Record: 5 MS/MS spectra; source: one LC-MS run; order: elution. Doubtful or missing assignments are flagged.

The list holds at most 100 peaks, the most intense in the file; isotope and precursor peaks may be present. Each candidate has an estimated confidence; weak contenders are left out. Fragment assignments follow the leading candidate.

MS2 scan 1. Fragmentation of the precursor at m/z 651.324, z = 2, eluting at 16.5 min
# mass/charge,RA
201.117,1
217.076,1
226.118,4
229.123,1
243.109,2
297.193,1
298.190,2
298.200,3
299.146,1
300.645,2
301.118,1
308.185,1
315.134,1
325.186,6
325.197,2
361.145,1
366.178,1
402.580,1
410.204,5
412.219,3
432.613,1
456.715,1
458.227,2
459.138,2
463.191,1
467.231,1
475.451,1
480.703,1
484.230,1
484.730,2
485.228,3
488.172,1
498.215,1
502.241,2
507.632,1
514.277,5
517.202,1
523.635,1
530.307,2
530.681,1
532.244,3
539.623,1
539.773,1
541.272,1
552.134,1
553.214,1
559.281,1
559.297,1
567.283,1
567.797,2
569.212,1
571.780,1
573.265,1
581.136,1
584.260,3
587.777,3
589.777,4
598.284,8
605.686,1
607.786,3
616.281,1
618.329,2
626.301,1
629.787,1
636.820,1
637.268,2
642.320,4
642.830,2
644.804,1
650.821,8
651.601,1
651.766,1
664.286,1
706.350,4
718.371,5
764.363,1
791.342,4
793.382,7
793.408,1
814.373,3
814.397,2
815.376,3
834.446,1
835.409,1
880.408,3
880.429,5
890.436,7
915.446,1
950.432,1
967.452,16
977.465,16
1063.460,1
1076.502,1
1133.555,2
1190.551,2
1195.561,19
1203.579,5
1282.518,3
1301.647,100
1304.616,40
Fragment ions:
y6 530.307
y10 890.436
y11 977.465
y13 1133.555
y13(2+) 567.283
b3 226.118
b4 325.186
b5 412.219
b7 584.260
a4 297.193
precursor-H2O(2+) 642.320
precursor 1301.647
Sequences that fit:
1. PAGVSGDTSGGGLAR, moderate, 70%
2. other, very weak, 30%

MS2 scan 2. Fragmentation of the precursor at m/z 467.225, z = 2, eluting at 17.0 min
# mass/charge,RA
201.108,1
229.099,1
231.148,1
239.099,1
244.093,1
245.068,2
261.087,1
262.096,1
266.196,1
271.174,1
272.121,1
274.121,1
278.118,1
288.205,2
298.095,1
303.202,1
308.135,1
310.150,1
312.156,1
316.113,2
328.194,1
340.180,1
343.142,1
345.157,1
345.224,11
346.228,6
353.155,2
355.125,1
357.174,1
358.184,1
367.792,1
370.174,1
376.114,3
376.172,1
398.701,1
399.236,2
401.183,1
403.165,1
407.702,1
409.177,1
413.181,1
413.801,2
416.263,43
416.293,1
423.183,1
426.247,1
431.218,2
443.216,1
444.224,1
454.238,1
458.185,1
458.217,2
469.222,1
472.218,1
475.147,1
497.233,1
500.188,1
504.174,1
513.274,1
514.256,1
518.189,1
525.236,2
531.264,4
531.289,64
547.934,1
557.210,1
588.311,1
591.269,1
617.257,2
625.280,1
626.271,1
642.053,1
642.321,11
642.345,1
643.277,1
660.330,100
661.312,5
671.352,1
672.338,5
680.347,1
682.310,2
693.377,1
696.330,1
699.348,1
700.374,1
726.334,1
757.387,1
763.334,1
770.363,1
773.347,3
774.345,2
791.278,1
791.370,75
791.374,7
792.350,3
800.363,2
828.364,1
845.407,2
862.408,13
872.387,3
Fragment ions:
y2 288.205
y3 345.224
y4 416.263
y5 531.289
y6 660.330
y7 791.370
y8 862.408
b3 274.121
b4 403.165
b5 518.189
y2-NH3 271.174
y3-NH3 328.194
y4-NH3 399.236
y5-H2O 513.274
y5-NH3 514.256
y6-H2O 642.321
precursor-H2O(2+) 458.217
int(DAG) 244.093
int(EDA) 316.113
int(DAGI) 357.174
int(MED) 376.114
Sequences that fit:
1. AAMEDAGIR, very strong, 99%
Modifications: none | Matched intensity: 73% | Bonds covered: 7 of 8 | From protein: Succinate--CoA ligase [ADP-forming] subunit alpha (sucD, A0A0H3C3C4)

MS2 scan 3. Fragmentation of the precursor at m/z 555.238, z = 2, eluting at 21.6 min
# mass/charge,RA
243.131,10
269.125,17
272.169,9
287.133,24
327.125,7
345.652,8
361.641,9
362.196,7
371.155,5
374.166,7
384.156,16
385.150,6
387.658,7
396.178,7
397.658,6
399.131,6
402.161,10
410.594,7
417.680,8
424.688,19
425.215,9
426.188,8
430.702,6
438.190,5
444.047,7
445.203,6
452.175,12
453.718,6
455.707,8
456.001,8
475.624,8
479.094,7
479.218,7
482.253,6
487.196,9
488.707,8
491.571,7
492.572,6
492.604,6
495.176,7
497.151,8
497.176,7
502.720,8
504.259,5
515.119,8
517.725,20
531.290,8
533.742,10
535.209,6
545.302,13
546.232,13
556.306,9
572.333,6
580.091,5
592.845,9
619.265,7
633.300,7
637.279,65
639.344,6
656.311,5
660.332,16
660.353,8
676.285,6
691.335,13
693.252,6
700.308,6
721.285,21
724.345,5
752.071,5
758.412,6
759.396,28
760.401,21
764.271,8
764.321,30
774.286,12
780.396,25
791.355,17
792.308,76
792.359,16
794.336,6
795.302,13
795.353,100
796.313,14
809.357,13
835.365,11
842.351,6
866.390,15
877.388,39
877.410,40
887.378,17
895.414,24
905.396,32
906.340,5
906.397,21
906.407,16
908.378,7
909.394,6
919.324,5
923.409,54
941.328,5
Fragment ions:
y6 637.279
y8 795.353
y9 866.390
y10 923.409
b5 402.161
b8 721.285
b9 792.308
b10 905.396
y6-H2O 619.265
b5-H2O 384.156
b10-H2O 887.378
a5 374.166
a9 764.321
precursor-H2O(2+) 546.232
int(GASA) 287.133
b10 M+1 906.397
Sequences that fit:
1. ADGASAPEAIEG with a sodium ion in place of a proton (+21.982 Da); the site is not settled, strong, 90%
From protein: Small ribosomal subunit protein uS5 (rpsE, B8H4F1)

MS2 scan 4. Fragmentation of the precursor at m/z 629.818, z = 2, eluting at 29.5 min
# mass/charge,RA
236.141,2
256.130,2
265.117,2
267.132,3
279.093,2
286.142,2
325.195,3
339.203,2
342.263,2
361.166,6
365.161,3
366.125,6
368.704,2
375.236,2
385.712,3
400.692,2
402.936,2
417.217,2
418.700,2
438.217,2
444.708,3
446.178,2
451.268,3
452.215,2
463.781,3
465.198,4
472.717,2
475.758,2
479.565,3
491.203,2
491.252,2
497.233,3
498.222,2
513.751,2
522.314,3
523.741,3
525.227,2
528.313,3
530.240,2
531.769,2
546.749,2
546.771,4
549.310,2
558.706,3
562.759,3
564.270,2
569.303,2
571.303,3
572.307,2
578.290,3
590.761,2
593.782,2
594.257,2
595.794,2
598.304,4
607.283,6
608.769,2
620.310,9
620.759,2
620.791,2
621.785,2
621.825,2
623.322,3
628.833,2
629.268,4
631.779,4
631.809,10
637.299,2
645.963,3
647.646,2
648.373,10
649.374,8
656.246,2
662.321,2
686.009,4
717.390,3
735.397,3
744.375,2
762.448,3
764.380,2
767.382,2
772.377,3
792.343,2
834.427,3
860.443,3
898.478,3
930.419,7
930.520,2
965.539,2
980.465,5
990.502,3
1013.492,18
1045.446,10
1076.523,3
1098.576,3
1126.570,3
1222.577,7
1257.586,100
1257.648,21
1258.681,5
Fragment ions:
y3 361.166
b5 549.310
b6 648.373
b7 735.397
b8 898.478
b9 1013.492
b10 1126.570
b7-H2O 717.390
a10 1098.576
b6 M+1 649.374
Sequences that fit:
1. KYGTVVSYDLN, weak, 60%
2. other, weak, 40%

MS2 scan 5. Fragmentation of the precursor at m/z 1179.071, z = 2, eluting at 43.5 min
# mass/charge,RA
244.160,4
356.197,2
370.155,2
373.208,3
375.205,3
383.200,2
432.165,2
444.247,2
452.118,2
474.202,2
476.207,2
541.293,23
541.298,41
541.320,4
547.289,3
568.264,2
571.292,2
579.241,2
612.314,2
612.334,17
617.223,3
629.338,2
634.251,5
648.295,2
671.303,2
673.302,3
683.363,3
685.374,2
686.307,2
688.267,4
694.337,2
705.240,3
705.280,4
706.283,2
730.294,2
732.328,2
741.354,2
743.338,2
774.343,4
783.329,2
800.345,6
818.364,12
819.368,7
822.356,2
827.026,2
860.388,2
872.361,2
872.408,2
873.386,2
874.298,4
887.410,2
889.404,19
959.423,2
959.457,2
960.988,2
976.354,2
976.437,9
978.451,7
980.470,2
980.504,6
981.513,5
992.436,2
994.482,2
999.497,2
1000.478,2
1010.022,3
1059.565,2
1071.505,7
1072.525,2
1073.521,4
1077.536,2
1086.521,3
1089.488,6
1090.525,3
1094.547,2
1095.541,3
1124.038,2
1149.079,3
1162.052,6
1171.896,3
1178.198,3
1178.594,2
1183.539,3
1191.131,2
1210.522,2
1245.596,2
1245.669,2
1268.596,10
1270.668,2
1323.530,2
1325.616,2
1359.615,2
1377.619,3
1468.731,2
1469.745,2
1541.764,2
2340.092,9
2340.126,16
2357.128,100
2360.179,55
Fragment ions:
y3 373.208
y4 444.247
y5 541.298
y6 612.334
y7 683.363
y10 980.504
y11 1094.547
y13 1268.596
y15 1468.731
b6 634.251
b7 705.280
b8 818.364
b9 889.404
b10 976.437
b14 1377.619
y11-NH3 1077.536
b6-NH3 617.223
b7-NH3 688.267
b8-H2O 800.345
b9-NH3 872.361
b10-NH3 959.423
b11-H2O 1071.505
b13-H2O 1245.596
b14-H2O 1359.615
precursor 2357.128
b7 M+1 706.283
b8 M+1 819.368
y10 M+1 981.513
y15 M+1 1469.745
Sequences that fit:
1. DAQGFDALASLSSNPEAAAPAEPK, very strong, 99%
Modifications: none | Matched intensity: 52% | Bonds covered: 13 of 23 | From protein: Small ribosomal subunit protein uS9 (rpsI, B8H554)

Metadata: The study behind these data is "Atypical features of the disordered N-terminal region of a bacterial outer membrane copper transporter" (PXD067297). The sample comes from Caulobacter vibrioides NA1000. The protease here was trypsin. Spectra were acquired on timsTOF Pro.